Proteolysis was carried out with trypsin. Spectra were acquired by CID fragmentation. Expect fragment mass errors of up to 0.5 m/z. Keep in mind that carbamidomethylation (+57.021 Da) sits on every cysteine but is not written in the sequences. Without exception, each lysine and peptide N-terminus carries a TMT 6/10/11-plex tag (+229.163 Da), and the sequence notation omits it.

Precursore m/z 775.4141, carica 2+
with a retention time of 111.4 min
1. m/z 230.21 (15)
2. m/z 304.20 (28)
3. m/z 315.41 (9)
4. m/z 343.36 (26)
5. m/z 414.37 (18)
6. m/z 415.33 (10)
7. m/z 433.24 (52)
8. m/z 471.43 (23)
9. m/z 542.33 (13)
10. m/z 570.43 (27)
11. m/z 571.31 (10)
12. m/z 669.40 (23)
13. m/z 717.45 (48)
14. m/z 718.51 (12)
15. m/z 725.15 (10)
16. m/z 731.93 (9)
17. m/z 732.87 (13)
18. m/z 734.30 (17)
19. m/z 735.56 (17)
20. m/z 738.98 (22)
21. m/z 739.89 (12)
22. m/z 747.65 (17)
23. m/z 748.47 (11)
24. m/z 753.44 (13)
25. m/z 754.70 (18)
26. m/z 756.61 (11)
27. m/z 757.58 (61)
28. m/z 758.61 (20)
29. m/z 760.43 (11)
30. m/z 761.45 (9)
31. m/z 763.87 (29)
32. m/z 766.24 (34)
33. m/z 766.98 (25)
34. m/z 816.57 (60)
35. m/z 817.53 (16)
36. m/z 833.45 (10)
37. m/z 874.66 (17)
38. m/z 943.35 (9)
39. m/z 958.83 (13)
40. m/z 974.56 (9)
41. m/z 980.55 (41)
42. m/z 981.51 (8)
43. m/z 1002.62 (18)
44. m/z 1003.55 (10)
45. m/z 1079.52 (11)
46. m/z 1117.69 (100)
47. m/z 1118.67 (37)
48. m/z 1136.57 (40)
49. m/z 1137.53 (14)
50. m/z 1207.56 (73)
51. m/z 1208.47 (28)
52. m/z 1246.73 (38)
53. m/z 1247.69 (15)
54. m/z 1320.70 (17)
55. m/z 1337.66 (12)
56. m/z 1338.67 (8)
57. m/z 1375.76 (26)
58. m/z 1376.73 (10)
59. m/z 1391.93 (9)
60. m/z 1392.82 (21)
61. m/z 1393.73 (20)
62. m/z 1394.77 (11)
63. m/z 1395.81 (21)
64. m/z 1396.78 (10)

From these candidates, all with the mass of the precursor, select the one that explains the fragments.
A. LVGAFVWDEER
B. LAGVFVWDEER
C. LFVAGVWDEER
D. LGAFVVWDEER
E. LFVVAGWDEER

Candidate B.

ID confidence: 99%
Peak annotations:
ion	m/z
y2	304.20
a1	315.41
b1	343.36
b2	414.37
y3	433.24
b3	471.43
b4	570.43
b4 iso1	571.31
b5	717.45
b5 iso1	718.51
y5	734.30
p-H2O(2+)	766.24
b6	816.57
b6 iso1	817.53
y6	833.45
y7	980.55
y7 iso1	981.51
b7	1002.62
b7 iso1	1003.55
y8	1079.52
b8	1117.69
b8 iso1	1118.67
y9	1136.57
y9 iso1	1137.53
y10	1207.56
y10 iso1	1208.47
b9	1246.73
b9 iso1	1247.69
b10	1375.76
b10 iso1	1376.73